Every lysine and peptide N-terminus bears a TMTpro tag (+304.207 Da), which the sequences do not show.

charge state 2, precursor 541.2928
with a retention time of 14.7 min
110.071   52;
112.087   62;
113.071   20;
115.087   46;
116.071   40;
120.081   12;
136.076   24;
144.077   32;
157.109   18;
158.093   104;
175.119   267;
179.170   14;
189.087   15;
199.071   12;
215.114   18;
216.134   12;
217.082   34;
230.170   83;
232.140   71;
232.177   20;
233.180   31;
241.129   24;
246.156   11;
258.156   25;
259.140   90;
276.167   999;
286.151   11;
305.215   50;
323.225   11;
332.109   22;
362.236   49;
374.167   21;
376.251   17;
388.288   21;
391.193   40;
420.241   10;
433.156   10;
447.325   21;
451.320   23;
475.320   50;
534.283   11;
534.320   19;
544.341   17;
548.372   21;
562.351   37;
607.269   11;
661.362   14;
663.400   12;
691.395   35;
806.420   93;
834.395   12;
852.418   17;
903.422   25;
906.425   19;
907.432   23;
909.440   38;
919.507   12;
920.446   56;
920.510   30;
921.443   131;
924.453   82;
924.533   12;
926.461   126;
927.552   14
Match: GLSEDTR, 0.99
Modifications: only the fixed ones
Elemental formula: C38[13C]7H77N11[15N]2O17
Theoretical neutral mass: 1080.5736 Da
Mass error: -2.4 ppm
Cleavages seen: 6 of 6
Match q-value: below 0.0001
From protein: PHD finger protein 6 (PHF6, Q8IWS0)
Protein's organism: Homo sapiens
Measured neutral mass: 1080.571 Da
Fragment assignments:
112.087	imm R-NH3
157.109	y1-H2O
158.093	y1-NH3
175.119	y1
189.087	int(SE-CO)
199.071	int(SE-H2O)
217.082	int(SE)
258.156	y2-H2O
259.140	y2-NH3
276.167	y2
305.215	intact tag
332.109	int(SED)
362.236	b1
374.167	y3-NH3
391.193	y3
433.156	int(SEDT)
447.325	a2
475.320	b2
544.341	b3-H2O
562.351	b3
607.269	y5
663.400	a4
691.395	b4
806.420	b5

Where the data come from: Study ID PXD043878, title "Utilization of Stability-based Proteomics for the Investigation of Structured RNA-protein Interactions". Sample origin: Homo sapiens. The protein sample was treated with trypsin for digestion. The measurements used Orbitrap Exploris 480 as the mass spectrometer and HCD for fragmentation.